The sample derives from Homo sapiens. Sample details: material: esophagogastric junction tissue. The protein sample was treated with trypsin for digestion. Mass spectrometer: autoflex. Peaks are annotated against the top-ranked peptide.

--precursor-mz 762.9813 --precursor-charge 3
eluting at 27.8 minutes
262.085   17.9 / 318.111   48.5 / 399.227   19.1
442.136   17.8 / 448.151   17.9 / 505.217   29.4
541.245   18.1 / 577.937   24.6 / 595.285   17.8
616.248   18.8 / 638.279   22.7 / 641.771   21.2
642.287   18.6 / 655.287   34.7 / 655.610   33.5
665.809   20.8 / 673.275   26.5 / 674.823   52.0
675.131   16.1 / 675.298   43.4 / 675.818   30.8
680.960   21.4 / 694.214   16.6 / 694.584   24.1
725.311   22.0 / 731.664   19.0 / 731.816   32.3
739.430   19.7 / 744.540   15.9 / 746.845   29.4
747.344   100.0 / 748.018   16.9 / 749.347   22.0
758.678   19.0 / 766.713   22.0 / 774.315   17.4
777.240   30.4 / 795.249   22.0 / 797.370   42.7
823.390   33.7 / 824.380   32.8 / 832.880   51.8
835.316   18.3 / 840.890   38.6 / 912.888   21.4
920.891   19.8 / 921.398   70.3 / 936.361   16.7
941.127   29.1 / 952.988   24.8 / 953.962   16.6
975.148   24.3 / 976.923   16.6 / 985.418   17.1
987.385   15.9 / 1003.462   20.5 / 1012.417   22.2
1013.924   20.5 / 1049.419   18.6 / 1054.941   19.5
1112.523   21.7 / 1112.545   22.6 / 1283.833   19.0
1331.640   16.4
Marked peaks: b3 318.111, y11++ 641.771, y18+++ 680.960, b6 694.214, y13++ 746.845, b7-H2O 777.240, y14++ 797.370, y15++ 840.890, y16++ 920.891, y17++ 985.418, b9-H2O 987.385, y18-NH3++ 1012.417
Peptide candidates:
#1 DMAEC(cam)STPLPEDC(cam)SPTHSPR - 90%
PTMs: carbamidomethylation on C5 and carbamidomethylation on C13; Chemical formula: C91H143N27O36S3; Calculated mass: 2285.9351 Da; Matched intensity: 19%; Protein match: A-kinase anchor protein 13 (AKAP13, Q12802); Position in protein: 2385-2404; Neutral mass: 2285.922 Da; Order taken from the database: D1-M2, P8-L9, P10-R20